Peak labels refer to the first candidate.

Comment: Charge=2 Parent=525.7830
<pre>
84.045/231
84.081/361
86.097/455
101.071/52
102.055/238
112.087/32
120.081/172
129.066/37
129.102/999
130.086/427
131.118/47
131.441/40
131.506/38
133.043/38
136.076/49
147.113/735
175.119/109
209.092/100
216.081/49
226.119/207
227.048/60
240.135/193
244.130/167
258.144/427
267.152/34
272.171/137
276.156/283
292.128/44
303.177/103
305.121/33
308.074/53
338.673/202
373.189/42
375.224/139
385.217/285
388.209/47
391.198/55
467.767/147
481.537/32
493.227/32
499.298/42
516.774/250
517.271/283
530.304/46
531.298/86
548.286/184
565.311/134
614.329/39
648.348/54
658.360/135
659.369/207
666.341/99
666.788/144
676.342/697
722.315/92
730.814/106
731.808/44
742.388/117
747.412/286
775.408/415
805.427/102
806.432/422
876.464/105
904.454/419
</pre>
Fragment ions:
147.113: y1
276.156: y2
375.224: y3
666.341: y5
385.217: b3
548.286: b4
676.342: b5
338.673: b5(2+)
775.408: b6
388.209: b6(2+)
904.454: b7
129.102: y1-18
130.086: y1-17
258.144: y2-18
648.348: a5
747.412: a6
876.464: a7
516.774: p-18(2+)
517.271: p-17(2+)
292.128: int. YQ
84.045: E-18 immonium
84.081: K-17 immonium
86.097: L/I immonium
101.071: Q immonium
102.055: E immonium
112.087: R-17 immonium
136.076: Y immonium
Assignment: RLDYQVEK (0.98)
Modifications: none | Precursor error: +0.8 ppm | Intensity explained: 68% | From protein: ATP synthase subunit b (PSYICH_LOCUS5346, A0A9P0CQM4) | Protein positions: 198-205 | Organism: Psylliodes chrysocephalus | Observed mass: 1049.551 Da | Residues whose order the peaks leave open: R1-D3
Another precursor seems to contribute: DKFQNIGAR [z=2] - y1 175.119, b2 244.130, y3 303.177, b3 391.198, y5 530.304, y6 658.360, y7 805.427

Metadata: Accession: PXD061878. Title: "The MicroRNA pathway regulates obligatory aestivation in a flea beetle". Organism of origin: Psylliodes chrysocephalus. The peptides result from digestion with trypsin. The fragmentation method was HCD, and the measurements were made on Q Exactive.